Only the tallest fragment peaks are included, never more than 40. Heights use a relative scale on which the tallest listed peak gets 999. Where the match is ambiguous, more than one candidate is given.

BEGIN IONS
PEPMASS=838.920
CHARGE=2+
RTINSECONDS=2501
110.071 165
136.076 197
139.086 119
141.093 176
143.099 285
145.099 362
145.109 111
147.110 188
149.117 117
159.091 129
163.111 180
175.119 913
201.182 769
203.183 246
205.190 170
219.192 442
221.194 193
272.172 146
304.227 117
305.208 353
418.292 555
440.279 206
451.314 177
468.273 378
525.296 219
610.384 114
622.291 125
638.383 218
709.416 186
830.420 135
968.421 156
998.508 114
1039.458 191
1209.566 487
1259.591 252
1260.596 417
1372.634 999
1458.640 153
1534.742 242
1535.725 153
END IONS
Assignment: [iTRAQ8plex]-YGLAWNNYTDR
Estimated confidence: confident, 99%
Lower-ranked matches: none close
Calculated mass: 1675.8261 Da; Taxon: Penaeus vannamei; Neutral mass: 1675.825 Da
Marked peaks: [(136.076, "Y immonium"), (159.091, "W immonium"), (175.119, "y1"), (440.279, "a1"), (468.273, "b1"), (525.296, "b2"), (610.384, "a3"), (638.383, "b3"), (709.416, "b4"), (968.421, "y7"), (1039.458, "y8"), (1209.566, "y10")]

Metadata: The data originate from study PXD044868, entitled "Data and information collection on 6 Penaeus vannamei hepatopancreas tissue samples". The origin of the sample is Penaeus vannamei. Digested with trypsin. Acquisition was done on Q Exactive HF.